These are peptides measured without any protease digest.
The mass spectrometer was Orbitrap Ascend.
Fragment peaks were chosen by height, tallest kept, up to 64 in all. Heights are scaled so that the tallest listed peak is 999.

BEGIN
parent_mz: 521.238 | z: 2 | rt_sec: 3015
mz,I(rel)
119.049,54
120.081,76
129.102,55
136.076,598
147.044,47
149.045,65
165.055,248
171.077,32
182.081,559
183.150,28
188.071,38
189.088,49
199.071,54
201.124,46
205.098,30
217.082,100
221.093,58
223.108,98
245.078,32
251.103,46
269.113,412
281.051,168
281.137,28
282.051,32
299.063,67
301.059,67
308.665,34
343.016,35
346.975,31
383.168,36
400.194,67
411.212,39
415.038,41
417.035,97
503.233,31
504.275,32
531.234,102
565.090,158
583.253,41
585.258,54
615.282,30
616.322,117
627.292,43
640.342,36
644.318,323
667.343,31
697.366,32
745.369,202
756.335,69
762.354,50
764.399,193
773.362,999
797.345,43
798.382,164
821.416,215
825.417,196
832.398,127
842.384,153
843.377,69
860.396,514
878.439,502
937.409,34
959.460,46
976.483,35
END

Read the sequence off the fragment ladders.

Since the precursor at m/z 521.238 has charge 2+, its neutral mass is 1040.461 Da.

We read the y series from the C-terminus, starting from water plus a proton (19.018):
y1 182.081: +163.063 = Y
y2 269.113: +87.032 = S
y ion 798.382: +529.269 = an open gap
Taking the last y ion from MH+ leaves 243.09 = possibly D + Q, or E + N, or G + W (order not shown)

In the b series, reading runs from the N-terminus and begins at a proton (1.007):
b ion 400.194: +399.187 = an open gap
b ion 531.234: +131.040 = M
b ion 644.318: +113.084 = L/I
b ion 773.362: +129.044 = E
b ion 860.396: +87.034 = S
From the last b ion up to MH+ less water: 163.06 = Y

Given the precursor mass, the b ion at 400.194 and the y ion at 798.382 break bonds that are 156.10 apart: R

Combined: [243.09 Da]RMLESY. These steps give only the mass of each gap. I and L are not distinguished.

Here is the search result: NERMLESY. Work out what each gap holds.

NE accounts for the 243.09 gap (calc. 243.086).
Peptide mass: 1040.460 Da (calculated).

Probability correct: 99%
Fragment matches: Imm-Y = 136.076; y(1) = 182.081; internal ES-CO = 189.088; internal ES-H2O = 199.071; internal ES = 217.082; y(2)-H2O = 251.103; y(2) = 269.113; b(3)-NH3 = 383.168; b(3) = 400.194; b(4) = 531.234; a(5) = 616.322; b(5)-NH3 = 627.292; b(5) = 644.318; a(6) = 745.369; b(6)-NH3 = 756.335; b(6) = 773.362; y(6) = 798.382; a(7) = 832.398; b(7)-H2O = 842.384; b(7) = 860.396